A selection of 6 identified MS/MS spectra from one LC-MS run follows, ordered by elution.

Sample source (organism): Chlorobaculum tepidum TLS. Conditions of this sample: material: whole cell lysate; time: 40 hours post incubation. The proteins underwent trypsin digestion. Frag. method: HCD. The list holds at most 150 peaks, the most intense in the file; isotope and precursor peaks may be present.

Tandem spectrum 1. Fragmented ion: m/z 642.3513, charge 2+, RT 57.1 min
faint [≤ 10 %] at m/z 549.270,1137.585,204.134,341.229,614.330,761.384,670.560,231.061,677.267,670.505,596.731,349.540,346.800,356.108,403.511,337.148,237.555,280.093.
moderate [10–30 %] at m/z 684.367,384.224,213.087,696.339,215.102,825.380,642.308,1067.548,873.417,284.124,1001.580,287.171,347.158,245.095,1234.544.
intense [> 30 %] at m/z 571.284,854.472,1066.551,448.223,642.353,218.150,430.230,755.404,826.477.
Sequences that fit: {"VVVRDDAVPDAK": "90%"}
PTMs: none
Matched intensity: 47%
Bond coverage: 5 of 11
Source protein: Type III restriction enzyme, res subunit (CT1730, Q8KBQ4)
Taxon: Chlorobaculum tepidum
Peak annotations:
218.15,y2
284.12,internal PDA
430.23,y4
642.35,precursor^2
684.37,b6
755.40,b7
826.48,a8
854.47,b8
1066.55,b10
1067.55,b10 isotope
1137.59,b11
Probable co-eluting peptide: VDDQEFTPM[+15.9949]GK [z=2] - y2 204.13, b2 215.10, y4 448.22, y5 549.27, y6 696.34, y7 825.38

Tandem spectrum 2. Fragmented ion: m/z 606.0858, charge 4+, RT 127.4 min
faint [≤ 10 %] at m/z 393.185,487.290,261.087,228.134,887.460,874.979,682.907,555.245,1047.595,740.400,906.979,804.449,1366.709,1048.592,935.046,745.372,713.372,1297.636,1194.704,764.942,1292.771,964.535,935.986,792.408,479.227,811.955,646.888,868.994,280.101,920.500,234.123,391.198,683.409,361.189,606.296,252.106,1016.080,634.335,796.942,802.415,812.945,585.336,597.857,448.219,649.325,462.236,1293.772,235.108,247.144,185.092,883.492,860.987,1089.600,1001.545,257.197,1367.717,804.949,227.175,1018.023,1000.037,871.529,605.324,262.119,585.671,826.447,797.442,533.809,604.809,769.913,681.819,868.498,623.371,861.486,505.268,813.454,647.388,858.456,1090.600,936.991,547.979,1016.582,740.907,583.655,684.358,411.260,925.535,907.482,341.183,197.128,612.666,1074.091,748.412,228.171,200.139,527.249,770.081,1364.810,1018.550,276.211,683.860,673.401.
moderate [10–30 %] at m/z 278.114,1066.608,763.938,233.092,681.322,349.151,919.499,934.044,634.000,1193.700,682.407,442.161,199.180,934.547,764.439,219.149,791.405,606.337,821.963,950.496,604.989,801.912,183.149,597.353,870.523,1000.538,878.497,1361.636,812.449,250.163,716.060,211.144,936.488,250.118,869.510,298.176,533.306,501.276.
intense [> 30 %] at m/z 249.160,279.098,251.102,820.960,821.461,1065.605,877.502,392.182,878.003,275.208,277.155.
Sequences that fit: {"LYDYLINYAVKPERPVPDKK": "99%"}
PTMs: none
Matched intensity: 64%
Bond coverage: 14 of 19
Source protein: Citrate lyase, subunit2 (CT1088, Q8KDG2)
Taxon: Chlorobaculum tepidum
Peak annotations:
197.13,internal PV
199.18,internal LI-CO
200.14,internal IN-CO
227.18,internal LI
228.13,internal IN
228.17,internal VK
235.11,internal YA
249.16,a2
250.12,internal NY-CO
250.16,a2 isotope
251.10,internal YD-CO
252.11,internal YD-CO isotope
257.20,y2-H2O
275.21,y2
276.21,y2 isotope
277.16,b2
278.11,internal NY
279.10,internal YD
280.10,internal YD isotope
341.18,internal PDK
349.15,internal NYA
391.20,internal INY
392.18,b3
393.19,b3 isotope
442.16,internal YDY
448.22,internal NYAV
462.24,internal INYA
487.29,y4
505.27,internal DYLI
527.25,a4
533.31,y9^2
533.81,y9^2 isotope
555.25,b4
585.34,y15^3
585.67,y15^3 isotope
597.35,y10^2
597.86,y10^2 isotope
612.67,b15^3
646.89,y11^2
647.39,y11^2 isotope
673.40,y12-H2O^2
682.41,y12^2
682.91,y12^2 isotope
683.41,y12^2 2nd isotope
763.94,y13^2
764.44,y13^2 isotope
764.94,y13^2 2nd isotope
770.08,y19^3
811.96,y14-H2O^2
812.45,y14-NH3^2
812.95,y14-NH3^2 isotope
813.45,y14-NH3^2 2nd isotope
820.96,y14^2
821.46,y14^2 isotope
821.96,y14^2 2nd isotope
868.50,y15-H2O^2
868.99,y15-NH3^2
877.50,y15^2
878.00,y15^2 isotope
878.50,y15^2 2nd isotope
925.54,y16-NH3^2
934.04,y16^2
934.55,y16^2 isotope
935.05,y16^2 2nd isotope
1047.60,y9-H2O
1048.59,y9-H2O isotope
1065.61,y9
1066.61,y9 isotope
1193.70,y10
1194.70,y10 isotope
1292.77,y11
1293.77,y11 isotope

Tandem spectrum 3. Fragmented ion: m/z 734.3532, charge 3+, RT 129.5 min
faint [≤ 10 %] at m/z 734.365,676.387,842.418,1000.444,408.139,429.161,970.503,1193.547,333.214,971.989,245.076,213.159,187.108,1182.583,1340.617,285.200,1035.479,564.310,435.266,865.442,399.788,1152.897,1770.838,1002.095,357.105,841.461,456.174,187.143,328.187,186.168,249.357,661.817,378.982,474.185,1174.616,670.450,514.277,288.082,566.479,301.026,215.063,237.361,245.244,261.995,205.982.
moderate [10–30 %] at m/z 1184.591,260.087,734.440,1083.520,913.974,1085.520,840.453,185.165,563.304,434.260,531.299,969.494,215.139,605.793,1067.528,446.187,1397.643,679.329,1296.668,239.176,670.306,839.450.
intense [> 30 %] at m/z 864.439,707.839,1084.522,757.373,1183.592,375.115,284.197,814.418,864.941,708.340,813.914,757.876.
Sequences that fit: {"SGDDVTLVGFGTFTTGDRAER": "99%"}
PTMs: none
Matched intensity: 52%
Bond coverage: 9 of 20
Source protein: DNA-binding protein HU-beta (hupB, Q8KG10)
Taxon: Chlorobaculum tepidum
Peak annotations:
185.17,internal LV-CO
187.14,internal TL-CO
213.16,internal LV
215.14,internal TL
260.09,b3
288.08,internal GDD
357.11,b4-H2O
375.12,b4
446.19,a5
456.17,b5-H2O
474.19,b5
514.28,y4-NH3
531.30,y4
605.79,y11^2
670.31,b7-H2O
679.33,y12^2
707.84,y13^2
708.34,y13^2 isotope
757.37,y14^2
757.88,y14^2 isotope
813.91,y15^2
814.42,y15^2 isotope
864.44,y16^2
864.94,y16^2 isotope
865.44,y16^2 2nd isotope
913.97,y17^2
1035.48,y9-NH3
1193.55,y11-NH3
1340.62,y12-NH3
Probable co-eluting peptide: GIIVDEYLETSVK [z=2] - b3 284.20, y3 333.21, y4 434.26, y5 563.30, y6 676.39, y7 839.45, y9 1083.52, y10 1182.58

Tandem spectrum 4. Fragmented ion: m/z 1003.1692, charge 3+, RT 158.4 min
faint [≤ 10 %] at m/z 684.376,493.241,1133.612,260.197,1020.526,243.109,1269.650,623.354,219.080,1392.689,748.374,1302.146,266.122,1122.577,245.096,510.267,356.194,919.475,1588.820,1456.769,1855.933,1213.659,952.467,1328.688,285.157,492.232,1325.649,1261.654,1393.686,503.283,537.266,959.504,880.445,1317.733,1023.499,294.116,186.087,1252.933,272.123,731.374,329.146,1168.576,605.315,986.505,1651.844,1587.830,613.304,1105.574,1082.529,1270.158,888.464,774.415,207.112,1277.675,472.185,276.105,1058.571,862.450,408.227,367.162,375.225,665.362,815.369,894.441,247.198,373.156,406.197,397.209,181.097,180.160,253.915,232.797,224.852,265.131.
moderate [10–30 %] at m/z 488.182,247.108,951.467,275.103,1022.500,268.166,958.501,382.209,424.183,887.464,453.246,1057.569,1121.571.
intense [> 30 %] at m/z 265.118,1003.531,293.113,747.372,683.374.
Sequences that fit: {"EYIPAVNAGIQEAMKDGVVAGFPM[+15.9949]QDIK": "90%"}
PTMs: oxidation on M24
Matched intensity: 64%
Bond coverage: 13 of 27
Source protein: Elongation factor G (fusA-1, Q8KAG9)
Taxon: Chlorobaculum tepidum
Peak annotations:
186.09,internal NA
243.11,internal NAG
245.10,internal PM[+15.9949]
260.20,y2
265.12,a2
266.12,a2 isotope
268.17,internal PAV
272.12,internal DGV
275.10,b2-H2O
276.11,internal M[+15.9949]Q
285.16,internal AVN
293.11,b2
294.12,b2 isotope
329.15,internal QEA
356.19,internal AVNA
373.16,internal PM[+15.9949]Q
375.23,y3
382.21,internal PAVN
406.20,b3
453.25,internal PAVNA
488.18,internal PM[+15.9949]QD
503.28,y4
510.27,internal PAVNAG
683.37,y6-CH4SO
684.38,y6-CH4SO isotope
747.37,y6
748.37,y6 isotope
887.46,y8-CH4SO
888.46,y8-CH4SO isotope
894.44,y7
951.47,y8
952.47,y8 isotope
958.50,y9-CH4SO
959.50,y9-CH4SO isotope
1020.53,b20-NH3^2
1022.50,y9
1023.50,y9 isotope
1057.57,y10-CH4SO
1058.57,y10-CH4SO isotope
1121.57,y10
1122.58,y10 isotope
1213.66,y12-CH4SO
1277.68,y12
1328.69,y13-CH4SO
1392.69,y13
1393.69,y13 isotope
1587.83,y15-CH4SO
1588.82,y15-CH4SO isotope
1651.84,y15

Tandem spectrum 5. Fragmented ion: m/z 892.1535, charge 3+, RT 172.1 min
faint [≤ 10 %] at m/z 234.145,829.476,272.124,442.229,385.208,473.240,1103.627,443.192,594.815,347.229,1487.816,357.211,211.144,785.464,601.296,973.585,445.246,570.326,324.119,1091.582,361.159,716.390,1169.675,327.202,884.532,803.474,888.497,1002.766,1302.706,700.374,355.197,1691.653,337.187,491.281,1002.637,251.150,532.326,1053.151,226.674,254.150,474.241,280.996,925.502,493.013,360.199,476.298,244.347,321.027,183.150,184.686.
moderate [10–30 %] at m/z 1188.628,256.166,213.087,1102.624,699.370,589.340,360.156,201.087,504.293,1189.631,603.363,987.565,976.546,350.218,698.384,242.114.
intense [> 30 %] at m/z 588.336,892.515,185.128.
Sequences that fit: {"IAAEPGVLHVLSVAEPDFIQPGSLSK": "99%"}
PTMs: none
Matched intensity: 69%
Bond coverage: 14 of 25
Source protein: Pyridoxal phosphate biosynthetic protein PdxA (pdxA, Q8KEU1)
Taxon: Chlorobaculum tepidum
Peak annotations:
185.13,b2
201.09,internal AE
213.09,internal PD
234.15,y2
242.11,internal PGS
251.15,internal LH
254.15,internal PGV
256.17,b3
272.12,internal AAE
347.23,y3
350.22,internal VLH
355.20,internal PGSL
357.21,a4
360.16,internal PDF
361.16,internal PDF isotope
385.21,b4
442.23,internal PGSLS
473.24,internal PDFI
474.24,internal PDFI isotope
491.28,y5
504.29,internal PGVLH
570.33,y6-H2O
588.34,y6
589.34,y6 isotope
594.82,y11^2
601.30,internal PDFIQ
603.36,internal PGVLHV
698.38,y7-H2O
699.37,y7-NH3
700.37,y7-NH3 isotope
716.39,y7
829.48,y8
888.50,b9
976.55,y9
987.57,b10
1091.58,y10
1169.68,b12-H2O
1188.63,y11
1189.63,y11 isotope

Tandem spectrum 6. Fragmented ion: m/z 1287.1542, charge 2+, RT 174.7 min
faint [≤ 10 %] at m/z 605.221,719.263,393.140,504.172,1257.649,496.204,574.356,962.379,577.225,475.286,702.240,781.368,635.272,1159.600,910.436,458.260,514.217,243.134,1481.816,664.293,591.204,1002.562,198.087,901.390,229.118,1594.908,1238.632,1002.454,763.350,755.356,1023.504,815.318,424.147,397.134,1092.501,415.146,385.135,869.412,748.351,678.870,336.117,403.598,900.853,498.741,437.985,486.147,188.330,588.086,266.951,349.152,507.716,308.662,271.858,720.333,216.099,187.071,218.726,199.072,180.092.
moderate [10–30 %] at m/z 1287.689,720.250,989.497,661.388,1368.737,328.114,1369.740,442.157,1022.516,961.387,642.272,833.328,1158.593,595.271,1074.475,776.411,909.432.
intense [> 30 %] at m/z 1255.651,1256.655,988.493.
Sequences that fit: {"QSEGGYDLELLLPGLPDDSVQLSK": "90%"}
PTMs: none
Matched intensity: 69%
Bond coverage: 11 of 23
Source protein: arsenite-transporting ATPase (CT2070, Q8KAT5)
Taxon: Chlorobaculum tepidum
Peak annotations:
187.07,internal EG
198.09,b2-H2O
199.07,b2-NH3
216.10,b2
229.12,internal DL
243.13,internal LE
328.11,b3-NH3
336.12,internal GYD
385.14,b4-NH3
393.14,internal GGYD
415.15,internal PDDS
442.16,b5-NH3
458.26,y4-NH3
475.29,y4
514.22,internal PDDSV
574.36,y5
595.27,internal PGLPDD
605.22,b6-NH3
642.27,internal PDDSVQ
661.39,y6
719.26,b7-H2O
720.25,b7-NH3
776.41,y7
833.33,b8-NH3
961.39,b9-H2O
988.49,y9
989.50,y9 isotope
1074.48,b10-H2O
1158.59,y11
1159.60,y11 isotope
1238.63,y12-NH3
1255.65,y12
1256.66,y12 isotope
1257.65,y12 2nd isotope
1368.74,y13
1369.74,y13 isotope
1481.82,y14
1594.91,y15